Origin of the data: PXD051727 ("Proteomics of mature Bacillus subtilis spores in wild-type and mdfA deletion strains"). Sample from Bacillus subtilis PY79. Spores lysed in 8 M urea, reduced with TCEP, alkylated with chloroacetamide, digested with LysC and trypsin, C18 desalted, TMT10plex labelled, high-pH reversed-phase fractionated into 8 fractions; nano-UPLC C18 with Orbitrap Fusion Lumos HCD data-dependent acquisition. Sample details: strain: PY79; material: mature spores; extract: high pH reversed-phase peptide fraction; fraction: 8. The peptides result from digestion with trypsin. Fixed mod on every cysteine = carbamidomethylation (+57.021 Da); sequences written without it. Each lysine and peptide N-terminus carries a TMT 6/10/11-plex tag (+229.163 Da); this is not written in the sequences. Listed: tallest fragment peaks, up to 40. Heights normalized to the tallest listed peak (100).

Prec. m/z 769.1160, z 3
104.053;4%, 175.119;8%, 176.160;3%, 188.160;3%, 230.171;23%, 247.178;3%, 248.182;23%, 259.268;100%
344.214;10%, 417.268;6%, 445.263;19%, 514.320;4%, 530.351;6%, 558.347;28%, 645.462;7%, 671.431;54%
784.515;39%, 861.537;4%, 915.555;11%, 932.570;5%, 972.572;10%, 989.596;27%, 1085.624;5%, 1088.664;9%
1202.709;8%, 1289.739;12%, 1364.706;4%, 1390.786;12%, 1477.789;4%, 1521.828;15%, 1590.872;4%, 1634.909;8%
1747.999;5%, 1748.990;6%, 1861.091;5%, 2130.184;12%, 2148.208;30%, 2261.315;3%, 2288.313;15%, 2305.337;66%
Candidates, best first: {"NTILIMTSNVGASELKR": "99%"}
Chemical formula: C94[13C]8H179N25[15N]2O30S | Monoisotopic mass: 2304.3241 Da | Precursor error: +0.9 ppm | Cleavages seen: 14 of 16 | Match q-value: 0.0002 | Species: Bacillus subtilis | Order not fixed by the main ion series: S13-E14, L15-K16
What each peak is: 175.119 (y1) | 645.462 (y3) | 861.537 (y5) | 932.570 (y6) | 989.596 (y7) | 1088.664 (y8) | 1202.709 (y9) | 1289.739 (y10) | 1390.786 (y11) | 1521.828 (y12) | 1634.909 (y13) | 1747.999 (y14) | 1861.091 (y15) | 344.214 (b1) | 445.263 (b2) | 558.347 (b3) | 671.431 (b4) | 784.515 (b5) | 915.555 (b6) | 972.572 (y7-NH3) | 1085.624 (b8-H2O) | 417.268 (a2) | 530.351 (a3) | 2305.337 (parent) | 104.053 (M immonium) | 230.171 (whole tag) | 1748.990 (y14 isotope)